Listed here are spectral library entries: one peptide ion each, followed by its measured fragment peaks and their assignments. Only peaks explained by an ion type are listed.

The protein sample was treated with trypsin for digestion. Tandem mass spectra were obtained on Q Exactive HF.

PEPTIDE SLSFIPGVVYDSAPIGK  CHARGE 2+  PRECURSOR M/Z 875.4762
```text
120.081  49 (F immonium)
129.102  15 (y1-H2O)
130.086  7 (y1-NH3)
136.076  12 (Y immonium)
155.082  27 (internal PG)
173.129  61 (a2)
186.124  8 (y2-H2O)
201.124  60 (b2)
204.134  19 (y2)
207.113  24 (internal SF-CO)
235.107  34 (internal SF)
254.151  37 (internal PGV)
270.145  100 (b3-H2O)
288.156  55 (b3)
330.182  13 (internal LSF-H2O)
348.192  9 (internal LSF)
353.219  31 (internal PGVV)
414.272  65 (y4)
417.213  76 (b4-H2O)
435.228  11 (b4)
485.308  11 (y5)
516.285  8 (internal PGVVY)
572.339  24 (y6)
687.370  12 (y7)
850.430  22 (y8)
1202.639  51 (y12)
```
Assignment confidence: 0.99

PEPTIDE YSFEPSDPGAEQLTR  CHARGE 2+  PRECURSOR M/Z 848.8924
```text
120.081  62 (F immonium)
136.076  34 (Y immonium)
155.081  6 (internal PG)
157.097  5 (internal PS-CO)
175.119  16 (y1)
185.092  8 (internal PS)
187.144  7 (internal LT-CO)
197.128  6 (internal LT-H2O)
207.112  9 (internal SF-CO)
213.086  8 (internal DP)
215.139  10 (internal LT)
223.107  10 (a2)
226.118  9 (internal PGA)
227.102  6 (internal EP)
233.091  10 (b2-H2O)
235.108  6 (internal SF)
249.122  7 (internal FE-CO)
251.101  11 (b2)
277.118  13 (internal FE)
282.109  5 (internal PSD-H2O)
300.119  15 (internal PSD)
355.161  8 (internal PGAE)
380.159  18 (b3-H2O)
517.308  5 (y4)
774.406  5 (y7)
871.463  100 (y8)
986.488  6 (y9)
1073.509  5 (y10)
1170.576  33 (y11)
```
Assignment confidence: 0.99